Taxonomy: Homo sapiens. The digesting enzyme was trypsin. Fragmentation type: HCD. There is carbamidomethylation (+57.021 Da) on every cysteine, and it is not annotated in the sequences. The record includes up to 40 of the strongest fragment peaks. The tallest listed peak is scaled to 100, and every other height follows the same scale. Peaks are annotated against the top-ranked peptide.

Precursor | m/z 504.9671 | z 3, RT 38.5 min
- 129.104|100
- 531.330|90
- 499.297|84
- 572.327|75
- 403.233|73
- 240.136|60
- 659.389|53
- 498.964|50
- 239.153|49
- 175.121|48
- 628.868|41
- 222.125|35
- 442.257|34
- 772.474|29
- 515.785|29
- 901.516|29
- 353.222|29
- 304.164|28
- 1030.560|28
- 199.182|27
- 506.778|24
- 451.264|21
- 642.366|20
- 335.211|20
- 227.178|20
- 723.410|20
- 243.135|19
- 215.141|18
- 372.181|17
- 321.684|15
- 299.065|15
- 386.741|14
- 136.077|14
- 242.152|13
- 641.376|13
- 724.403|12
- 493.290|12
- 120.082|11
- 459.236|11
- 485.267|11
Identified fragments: 175.121 = y1 +R, 304.164 = y2 +E, 403.233 = y3 +V, 531.330 = y4 +K, 659.389 = y5 +Q, 772.474 = y6 +L, 386.741 = y6²⁺, 901.516 = y7 +E, 451.264 = y7²⁺, 1030.560 = y8 +E, 515.785 = y8²⁺, 572.327 = y9²⁺ +L, 628.868 = y10²⁺ +I, 641.376 = y5-H2O, 642.366 = y5-NH3, 321.684 = y5-NH3²⁺, 442.257 = y7-H2O²⁺, 506.778 = y8-H2O²⁺, 239.153 = b2-H2O, 240.136 = b2-NH3, 120.082 = b2-H2O²⁺, 353.222 = b3-NH3, 723.410 = b6-H2O, 498.964 = parent-H2O³⁺, 499.297 = parent-NH3³⁺, 199.182 = int(IL-CO), 215.141 = int(LE-CO), 227.178 = int(IL), 242.152 = int(LQ), 243.135 = int(LE), 372.181 = int(LEE), 485.267 = int(ILEE)
Matches:
1. QKILEELQKVER 99%
Modified residues: none; Precursor mass error: +8.1 ppm; Explained intensity: 83%; Taxon: Homo sapiens; Residues the ladder does not order: Q1-K2